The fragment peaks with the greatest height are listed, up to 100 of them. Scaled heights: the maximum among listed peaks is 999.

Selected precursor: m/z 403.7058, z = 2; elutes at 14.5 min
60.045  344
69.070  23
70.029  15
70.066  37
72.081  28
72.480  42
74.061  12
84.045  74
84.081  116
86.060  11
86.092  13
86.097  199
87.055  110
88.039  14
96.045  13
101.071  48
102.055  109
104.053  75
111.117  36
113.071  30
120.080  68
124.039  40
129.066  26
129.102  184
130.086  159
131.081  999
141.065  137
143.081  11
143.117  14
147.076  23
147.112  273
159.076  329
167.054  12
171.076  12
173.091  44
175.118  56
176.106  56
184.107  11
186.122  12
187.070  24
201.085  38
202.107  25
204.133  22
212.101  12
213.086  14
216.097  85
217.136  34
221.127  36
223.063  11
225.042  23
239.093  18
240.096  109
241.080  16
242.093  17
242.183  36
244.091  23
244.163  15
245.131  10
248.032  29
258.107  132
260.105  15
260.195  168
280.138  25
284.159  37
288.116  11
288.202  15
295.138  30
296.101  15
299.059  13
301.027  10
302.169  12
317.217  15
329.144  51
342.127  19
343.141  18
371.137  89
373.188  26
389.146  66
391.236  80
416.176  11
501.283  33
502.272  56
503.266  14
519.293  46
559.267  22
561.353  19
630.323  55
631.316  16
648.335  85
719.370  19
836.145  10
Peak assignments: [(60.045, "a1"), (84.045, "E-H2O immonium"), (84.081, "K-NH3 immonium"), (86.097, "L/I immonium"), (101.071, "Q immonium"), (102.055, "E immonium"), (104.053, "M immonium"), (129.102, "y1-H2O"), (130.086, "y1-NH3"), (131.081, "a2"), (141.065, "b2-H2O"), (147.112, "y1"), (159.076, "b2"), (173.091, "int(AE-CO)"), (201.085, "int(AE)"), (217.136, "int(ML-CO)"), (240.096, "int(EQ-H2O)"), (242.183, "y2-H2O"), (245.131, "int(ML)"), (258.107, "int(EQ)"), (260.105, "int(QM)"), (260.195, "y2"), (288.116, "b3"), (329.144, "int(AEQ)"), (371.137, "int(EQM-H2O)"), (373.188, "int(QML)"), (389.146, "int(EQM)"), (391.236, "y3"), (416.176, "b4"), (501.283, "y4-H2O"), (519.293, "y4"), (630.323, "y5-H2O"), (648.335, "y5"), (719.370, "y6")]
Candidates:
1) SAEQMLK (confidence 99%)
Elemental formula: C33H59N9O12S
Precursor mass error: -4.1 ppm
Matched intensity: 74%
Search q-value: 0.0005
Residues whose order the peaks leave open: none

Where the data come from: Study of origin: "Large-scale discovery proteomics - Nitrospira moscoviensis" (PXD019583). The sample was taken from Nitrospira moscoviensis. Sample conditions: run type: fraction series; strain: M-1; genome: NZ_CP011801.1; material: cells; medium: NOB mineral salts medium with nitrite; setting: membrane bioreactor, steady state; extract: soluble protein fraction, high pH reversed-phase fractionated; fraction: high pH fraction 1. Enzyme: trypsin. Instrument for these spectra: Q Exactive.